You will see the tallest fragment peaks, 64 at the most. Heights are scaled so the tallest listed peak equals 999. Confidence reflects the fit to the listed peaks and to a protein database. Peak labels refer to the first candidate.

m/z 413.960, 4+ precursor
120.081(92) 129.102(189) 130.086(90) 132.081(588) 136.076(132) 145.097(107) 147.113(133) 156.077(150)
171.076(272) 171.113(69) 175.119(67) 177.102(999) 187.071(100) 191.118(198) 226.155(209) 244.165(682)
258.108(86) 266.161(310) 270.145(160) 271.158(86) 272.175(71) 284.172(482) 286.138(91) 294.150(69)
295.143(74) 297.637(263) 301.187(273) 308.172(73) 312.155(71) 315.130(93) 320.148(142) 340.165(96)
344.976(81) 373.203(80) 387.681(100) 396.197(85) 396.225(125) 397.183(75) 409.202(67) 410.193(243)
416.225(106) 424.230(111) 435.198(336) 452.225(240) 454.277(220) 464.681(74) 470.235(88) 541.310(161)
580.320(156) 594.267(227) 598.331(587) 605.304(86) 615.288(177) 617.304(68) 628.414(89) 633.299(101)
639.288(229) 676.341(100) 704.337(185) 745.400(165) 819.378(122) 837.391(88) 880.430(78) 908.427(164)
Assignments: y1 +K at 147.113 | y2 +H at 284.172 | y4 +GI at 454.277 | y5 +S at 541.310 | y5++ at 271.158 | y6 +G at 598.331 | y7 +F at 745.400 | y7++ at 373.203 | b4 at 639.288 | b4++ at 320.148 | b6 +PT at 837.391 | b7 +A at 908.427 | y1-H2O at 129.102 | y1-NH3 at 130.086 | y2-H2O at 266.161 | y6-H2O at 580.320 | b6-H2O at 819.378 | b6-H2O++ at 410.193 | a1 at 177.102 | a2 at 340.165 | a7 at 880.430 | internal PTA at 270.145 | internal GIH at 308.172 | internal YRD at 435.198 | internal RDPT at 470.235 | immonium F at 120.081 | immonium Y at 136.076
Top hit: [Carbamidomethyl]-FYRDPTAFGSGIHK
Estimated probability: 60%
Other candidates: FYRD[Carbamidomethyl]PTAFGSGIHK, 5%
The site of the modification is ambiguous.

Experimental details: Sample organism: Homo sapiens. Sample details: material: annulus fibrosus; treatment: ex vivo explant culture with heavy arginine and lysine in hypoxia (1% oxygen); time: 7 days; medium: arginine- and lysine-free alpha-MEM with 10% dialysed FBS, Arg6 and Lys4. The proteins underwent trypsin digestion. Spectra from Orbitrap Fusion Lumos, fragmentation method HCD.